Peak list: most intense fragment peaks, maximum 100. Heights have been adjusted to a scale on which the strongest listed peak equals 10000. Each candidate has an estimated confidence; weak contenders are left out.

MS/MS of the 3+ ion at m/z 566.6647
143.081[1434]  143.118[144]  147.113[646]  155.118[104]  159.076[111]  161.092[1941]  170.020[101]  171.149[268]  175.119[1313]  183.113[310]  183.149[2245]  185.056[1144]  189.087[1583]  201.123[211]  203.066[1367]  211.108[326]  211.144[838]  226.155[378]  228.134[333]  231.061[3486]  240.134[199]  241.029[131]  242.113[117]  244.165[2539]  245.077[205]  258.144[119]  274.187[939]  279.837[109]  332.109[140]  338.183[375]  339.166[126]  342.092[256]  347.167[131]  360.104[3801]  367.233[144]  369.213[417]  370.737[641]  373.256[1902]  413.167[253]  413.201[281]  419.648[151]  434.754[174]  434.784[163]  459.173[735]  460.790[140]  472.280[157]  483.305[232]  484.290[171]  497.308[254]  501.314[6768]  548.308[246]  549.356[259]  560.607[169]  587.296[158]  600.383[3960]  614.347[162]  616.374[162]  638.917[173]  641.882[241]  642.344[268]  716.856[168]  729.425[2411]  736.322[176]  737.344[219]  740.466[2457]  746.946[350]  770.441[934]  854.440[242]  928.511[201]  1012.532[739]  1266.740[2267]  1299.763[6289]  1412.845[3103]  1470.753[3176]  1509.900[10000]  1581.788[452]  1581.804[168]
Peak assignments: y1 +K 147.11 | y2 +P 244.17 | y7 740.47 | y7++ 370.74 | y8++ +K 434.78 | y10++ +TK 549.36 | y12 +SD 1299.76 | y13 +L 1412.85 | y14 +P 1509.90 | b2 +ST 189.09 | y2-H2O 226.16 | y14-NH3++ 746.95 | a2 161.09 | a3 258.14 | int. PSAL 369.21 | int. PLSD 413.20 | int. PSALK 497.31 | int. PLSDTK 642.34
Peptide: STPLSDTKKPSALKPK
Match probability: 99%
PTMs: none
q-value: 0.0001
Order not shown by the fragments: S1-T2, S5-D6, T7-K8, P10-K14

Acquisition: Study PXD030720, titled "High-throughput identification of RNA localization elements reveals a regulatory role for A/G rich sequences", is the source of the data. Organism(s): Mus musculus. Digest: trypsin. Instrument used: Q Exactive HF. The software merged each recognised isotope cluster into one peak at charge 1.